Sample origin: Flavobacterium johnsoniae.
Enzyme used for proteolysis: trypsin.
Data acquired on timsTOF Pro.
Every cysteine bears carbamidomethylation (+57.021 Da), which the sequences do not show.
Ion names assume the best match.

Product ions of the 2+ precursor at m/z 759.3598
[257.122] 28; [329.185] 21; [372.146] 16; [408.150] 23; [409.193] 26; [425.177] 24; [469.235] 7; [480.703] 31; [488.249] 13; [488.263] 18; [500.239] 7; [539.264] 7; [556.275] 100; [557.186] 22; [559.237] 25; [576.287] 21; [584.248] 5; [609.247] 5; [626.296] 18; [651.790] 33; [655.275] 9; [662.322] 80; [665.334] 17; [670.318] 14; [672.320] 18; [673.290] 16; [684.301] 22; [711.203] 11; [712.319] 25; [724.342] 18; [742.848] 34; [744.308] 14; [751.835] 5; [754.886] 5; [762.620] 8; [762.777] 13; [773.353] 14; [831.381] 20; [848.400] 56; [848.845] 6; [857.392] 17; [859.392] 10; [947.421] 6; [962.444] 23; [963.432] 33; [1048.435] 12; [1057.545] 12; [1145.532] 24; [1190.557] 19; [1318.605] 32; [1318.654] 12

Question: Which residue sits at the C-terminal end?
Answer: R, that is, arginine.

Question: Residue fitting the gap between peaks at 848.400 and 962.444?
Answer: Difference 114.044, in line with asparagine (N) (residue mass 114.043).

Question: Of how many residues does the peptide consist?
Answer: Residues: 14.

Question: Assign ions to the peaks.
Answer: y4 488.263, y6 662.322, y7 848.400, y8 962.444, y10 1190.557, y12 1318.605, b3 257.122, b6 556.275, b7 670.318, y7-NH3 831.381, b5-H2O 425.177

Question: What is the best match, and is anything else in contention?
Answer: {"AQGADINWSSANQR": "99%"}